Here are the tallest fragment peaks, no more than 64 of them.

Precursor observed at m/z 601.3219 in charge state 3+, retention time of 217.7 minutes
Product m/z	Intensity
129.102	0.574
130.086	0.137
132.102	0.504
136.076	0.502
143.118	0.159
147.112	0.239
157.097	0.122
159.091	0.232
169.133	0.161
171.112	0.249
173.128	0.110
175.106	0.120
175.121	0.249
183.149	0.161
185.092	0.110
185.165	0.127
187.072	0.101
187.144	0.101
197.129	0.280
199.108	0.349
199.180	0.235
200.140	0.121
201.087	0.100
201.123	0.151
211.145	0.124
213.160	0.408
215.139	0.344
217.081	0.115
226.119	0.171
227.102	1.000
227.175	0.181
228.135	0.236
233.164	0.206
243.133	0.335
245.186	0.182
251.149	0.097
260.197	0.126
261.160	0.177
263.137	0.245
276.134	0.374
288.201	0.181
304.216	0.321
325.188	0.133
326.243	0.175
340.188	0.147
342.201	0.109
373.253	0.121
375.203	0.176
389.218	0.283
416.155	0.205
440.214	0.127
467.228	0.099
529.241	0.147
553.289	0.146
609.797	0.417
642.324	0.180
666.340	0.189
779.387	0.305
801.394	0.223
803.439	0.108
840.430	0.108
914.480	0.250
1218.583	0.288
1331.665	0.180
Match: DYHLLHPVENIPEII 0.99
Elemental formula: C84H128N20O24 | Theoretical neutral mass: 1800.9410 Da | Precursor error: +1.6 ppm | Share of listed intensity explained: 26% | Backbone bonds with an ion: 8 of 14 | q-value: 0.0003 | Observed mass: 1800.944 Da | Cleavage: one end was not made by the enzyme | Residues the ladder does not order: D1-H3, P7-N10, P12-E13
Peaks accounted for:
132.102 y1
136.076 imm Y
609.797 b10++
779.387 b6
1218.583 b10
416.155 b3
666.340 b11++
245.186 y2
227.175 y2-H2O
1331.665 b11
642.324 b5
340.188 IPE internal
529.241 b4
325.188 NIP internal
440.214 PVEN internal

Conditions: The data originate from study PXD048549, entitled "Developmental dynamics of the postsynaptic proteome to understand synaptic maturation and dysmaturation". Species listed for the study: Callithrix jacchus and Mus musculus. Postsynaptic density purified by differential and sucrose gradient centrifugation; reduction, carboxymethylation, desalting, trypsin digestion; nano-LC C18 250 min gradient on Q Exactive HF-X, positive mode, top-10 data-dependent acquisition, label-free quantification. Conditions of this sample: health: normal; time: adult; extract: postsynaptic density fraction. Proteolysis: trypsin. Setup: Q Exactive HF-X, HCD.